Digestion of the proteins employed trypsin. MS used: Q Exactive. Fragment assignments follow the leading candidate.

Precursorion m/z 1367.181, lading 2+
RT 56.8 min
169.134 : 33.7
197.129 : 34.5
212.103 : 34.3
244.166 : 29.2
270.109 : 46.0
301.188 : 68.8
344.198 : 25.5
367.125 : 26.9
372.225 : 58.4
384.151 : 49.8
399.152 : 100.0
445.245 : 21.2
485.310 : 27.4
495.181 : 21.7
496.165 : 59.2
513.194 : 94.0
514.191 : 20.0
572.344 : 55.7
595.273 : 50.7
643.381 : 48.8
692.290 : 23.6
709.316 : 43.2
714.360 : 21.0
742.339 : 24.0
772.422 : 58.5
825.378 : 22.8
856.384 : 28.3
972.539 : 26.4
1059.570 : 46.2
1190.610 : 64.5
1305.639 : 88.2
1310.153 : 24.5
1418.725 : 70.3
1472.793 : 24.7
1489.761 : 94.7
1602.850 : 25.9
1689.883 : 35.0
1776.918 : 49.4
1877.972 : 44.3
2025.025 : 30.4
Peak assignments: y2 +PK at 244.166, y3 +G at 301.188, y4 +A at 372.225, y5 +L at 485.310, y6 +S at 572.344, y7 +A at 643.381, y8 +E at 772.422, y10 +TV at 972.539, y11 +S at 1059.570, y12 +M at 1190.610, y13 +D at 1305.639, y14 +L at 1418.725, y15 +A at 1489.761, y16 +L at 1602.850, y17 +S at 1689.883, y18 +S at 1776.918, y19 +T at 1877.972, y20 +F at 2025.025, y26++ at 1310.153, b2 +NP at 212.103, b4 +GD at 384.151, b5 +E at 513.194, b7 +PV at 709.316, b8 +F at 856.384, b4-NH3 at 367.125, b5-H2O at 495.181, b5-NH3 at 496.165, b7-NH3 at 692.290, internal-PV-CO at 169.134, internal-PV at 197.129, internal-PGD at 270.109, internal-PVF at 344.198, internal-PGDE at 399.152, internal-PVFT at 445.245, internal-PGDEPV at 595.273
Top hit: NPGDEPVFTSSLALDMSTVEASLAGPK
Match probability: 90%
Calculated mass: 2732.3215 Da | Bond coverage: 22 of 26 | Residues the ladder does not order: G3-D4, P6-V7, T18-V19, P26-K27